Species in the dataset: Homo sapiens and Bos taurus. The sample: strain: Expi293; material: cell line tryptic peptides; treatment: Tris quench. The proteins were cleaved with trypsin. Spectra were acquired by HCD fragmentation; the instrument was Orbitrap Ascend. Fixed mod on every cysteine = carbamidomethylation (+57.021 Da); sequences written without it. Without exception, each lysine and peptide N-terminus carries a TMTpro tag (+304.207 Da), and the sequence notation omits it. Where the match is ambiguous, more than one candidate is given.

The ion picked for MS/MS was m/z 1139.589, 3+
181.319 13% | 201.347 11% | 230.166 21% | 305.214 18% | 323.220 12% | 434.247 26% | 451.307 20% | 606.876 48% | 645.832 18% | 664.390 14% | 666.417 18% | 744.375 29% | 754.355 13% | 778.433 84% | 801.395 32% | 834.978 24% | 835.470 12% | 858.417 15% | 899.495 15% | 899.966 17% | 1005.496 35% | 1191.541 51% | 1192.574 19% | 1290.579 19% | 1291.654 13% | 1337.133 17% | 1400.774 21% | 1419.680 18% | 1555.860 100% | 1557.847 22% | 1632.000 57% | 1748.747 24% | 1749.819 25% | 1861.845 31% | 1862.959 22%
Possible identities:
* EYFGGFGEVESIELPMDNKTNK (prob. 0.99)
Modified residues: only the fixed ones | Explained intensity: 59% | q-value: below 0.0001 | Order taken from the database: Y2-F3, G7-E8, V9-E10, S11-I12, P15-M16, N18-K19, T20-N21
What each peak is: 451.307 y1 | 666.417 y3 | 606.876 y5++ | 664.390 y6++ | 1555.860 y8 | 778.433 y8++ | 834.978 y9++ | 899.495 y10++ | 434.247 b1 | 744.375 b3 | 801.395 b4 | 858.417 b5 | 1005.496 b6 | 1191.541 b8 | 1419.680 b10 | 305.214 whole tag